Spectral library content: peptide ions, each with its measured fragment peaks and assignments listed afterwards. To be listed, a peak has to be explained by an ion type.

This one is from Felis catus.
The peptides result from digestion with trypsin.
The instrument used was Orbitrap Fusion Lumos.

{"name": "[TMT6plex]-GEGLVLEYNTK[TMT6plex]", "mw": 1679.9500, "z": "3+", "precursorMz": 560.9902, "msms": [[102.054, 0.10, "immonium E"], [136.075, 0.45, "immonium Y"], [213.159, 0.05, "internal LV"], [215.138, 0.05, "internal LE-CO"], [230.169, 0.29, "whole tag"], [243.133, 0.08, "internal LE"], [287.178, 0.05, "y3-H2O++"], [376.274, 0.60, "y1"], [459.312, 0.05, "y2-H2O"], [473.254, 0.16, "b3"], [477.321, 0.34, "y2"], [558.342, 0.15, "a4"], [573.354, 0.10, "y3-H2O"], [574.337, 0.19, "y3-NH3"], [586.338, 0.70, "b4"], [591.364, 0.40, "y3"], [657.409, 0.13, "a5"], [685.405, 1.00, "b5"], [736.413, 0.07, "y4-H2O"], [737.400, 0.13, "y4-NH3"], [754.427, 0.22, "y4"], [798.490, 0.36, "b6"], [865.453, 0.06, "y5-H2O"], [866.439, 0.06, "y5-NH3"], [883.468, 0.12, "y5"], [927.530, 0.37, "b7"]]}
Confidence: 99%